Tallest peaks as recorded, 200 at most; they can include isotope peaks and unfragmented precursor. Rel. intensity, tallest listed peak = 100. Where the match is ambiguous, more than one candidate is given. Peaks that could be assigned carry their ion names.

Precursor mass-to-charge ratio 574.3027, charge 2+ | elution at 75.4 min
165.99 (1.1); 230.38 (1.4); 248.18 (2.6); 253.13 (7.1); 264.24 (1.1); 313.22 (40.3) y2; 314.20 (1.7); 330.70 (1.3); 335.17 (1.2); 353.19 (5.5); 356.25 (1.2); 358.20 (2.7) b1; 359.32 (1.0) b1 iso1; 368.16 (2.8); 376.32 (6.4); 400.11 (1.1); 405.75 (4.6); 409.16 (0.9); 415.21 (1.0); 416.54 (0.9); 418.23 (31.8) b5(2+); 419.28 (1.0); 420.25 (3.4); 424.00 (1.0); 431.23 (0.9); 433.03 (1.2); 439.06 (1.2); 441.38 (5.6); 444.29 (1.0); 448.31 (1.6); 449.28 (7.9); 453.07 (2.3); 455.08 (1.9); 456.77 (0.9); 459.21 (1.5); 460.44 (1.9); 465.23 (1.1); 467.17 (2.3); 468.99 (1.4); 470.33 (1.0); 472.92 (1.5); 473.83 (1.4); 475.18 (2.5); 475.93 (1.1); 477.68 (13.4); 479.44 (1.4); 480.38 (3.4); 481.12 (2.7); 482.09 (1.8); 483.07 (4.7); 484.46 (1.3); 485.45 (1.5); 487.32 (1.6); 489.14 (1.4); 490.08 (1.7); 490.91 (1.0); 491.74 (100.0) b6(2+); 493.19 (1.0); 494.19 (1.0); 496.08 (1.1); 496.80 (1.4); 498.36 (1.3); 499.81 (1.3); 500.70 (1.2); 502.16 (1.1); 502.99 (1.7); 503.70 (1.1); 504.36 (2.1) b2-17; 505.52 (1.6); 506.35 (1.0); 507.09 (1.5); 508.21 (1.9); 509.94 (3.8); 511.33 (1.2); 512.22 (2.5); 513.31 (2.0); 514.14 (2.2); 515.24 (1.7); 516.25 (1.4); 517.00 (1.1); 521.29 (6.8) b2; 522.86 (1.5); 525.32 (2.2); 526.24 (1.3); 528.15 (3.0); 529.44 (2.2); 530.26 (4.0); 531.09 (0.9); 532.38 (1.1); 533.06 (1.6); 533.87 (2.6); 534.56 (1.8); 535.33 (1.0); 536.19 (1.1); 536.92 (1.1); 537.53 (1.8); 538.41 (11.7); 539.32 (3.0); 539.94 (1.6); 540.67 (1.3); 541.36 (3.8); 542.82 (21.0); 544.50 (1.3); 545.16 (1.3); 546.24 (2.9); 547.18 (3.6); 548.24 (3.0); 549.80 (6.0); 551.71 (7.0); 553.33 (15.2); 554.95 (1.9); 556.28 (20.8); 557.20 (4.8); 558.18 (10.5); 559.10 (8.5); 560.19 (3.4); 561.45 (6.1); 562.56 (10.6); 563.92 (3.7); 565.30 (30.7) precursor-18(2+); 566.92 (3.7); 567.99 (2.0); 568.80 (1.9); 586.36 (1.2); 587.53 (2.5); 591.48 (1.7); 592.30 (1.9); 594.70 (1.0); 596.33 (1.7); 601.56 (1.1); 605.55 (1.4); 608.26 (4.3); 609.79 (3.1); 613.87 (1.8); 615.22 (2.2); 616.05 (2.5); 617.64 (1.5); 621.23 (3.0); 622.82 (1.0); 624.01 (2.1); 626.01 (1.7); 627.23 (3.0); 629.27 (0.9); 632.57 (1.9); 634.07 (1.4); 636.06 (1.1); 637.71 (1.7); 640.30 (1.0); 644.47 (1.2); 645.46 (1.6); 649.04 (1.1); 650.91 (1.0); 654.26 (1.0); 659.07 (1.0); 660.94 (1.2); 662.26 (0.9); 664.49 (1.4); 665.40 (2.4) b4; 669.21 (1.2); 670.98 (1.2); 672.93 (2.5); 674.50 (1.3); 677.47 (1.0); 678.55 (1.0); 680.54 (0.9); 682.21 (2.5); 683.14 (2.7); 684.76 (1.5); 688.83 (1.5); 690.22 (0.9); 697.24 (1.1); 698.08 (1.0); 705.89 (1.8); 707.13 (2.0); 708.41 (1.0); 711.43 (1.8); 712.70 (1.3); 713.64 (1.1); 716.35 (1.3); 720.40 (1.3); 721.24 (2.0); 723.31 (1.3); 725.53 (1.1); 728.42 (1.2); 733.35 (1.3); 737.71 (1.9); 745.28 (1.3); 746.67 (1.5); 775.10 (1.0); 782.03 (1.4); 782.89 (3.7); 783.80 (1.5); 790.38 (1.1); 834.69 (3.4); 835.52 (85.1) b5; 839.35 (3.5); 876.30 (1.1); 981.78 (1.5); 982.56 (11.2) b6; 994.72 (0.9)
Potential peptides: {"[+229.1629]-QYSGK[+42.0106]FF": 0.99}
Molecular formula: C53[13C]4H79N10[15N]O14
Calculated mass: 1146.5913 Da
Precursor error: -0.4 ppm
Explained intensity: 40%
Backbone bonds with an ion: 5 of 6
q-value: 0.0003
Species: Homo sapiens
Order not shown by the fragments: S3-G4

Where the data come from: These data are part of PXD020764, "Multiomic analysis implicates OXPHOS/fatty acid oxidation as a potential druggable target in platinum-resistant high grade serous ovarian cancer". Source organism: Homo sapiens. Sample details: material: cells; health: high grade serous ovarian cancer; extract: acetyl-lysine peptide enrichment (acetylome); multiplexed conditions: cell line pairs (platinum-sensitive and resistant), carboplatin 8 h, 24 h or vehicle, plus bridge channel. The protease here was trypsin. Mass spectrometer: Orbitrap Fusion. Fragmentation method: CID. Fragment m/z values are accurate only to about 0.5.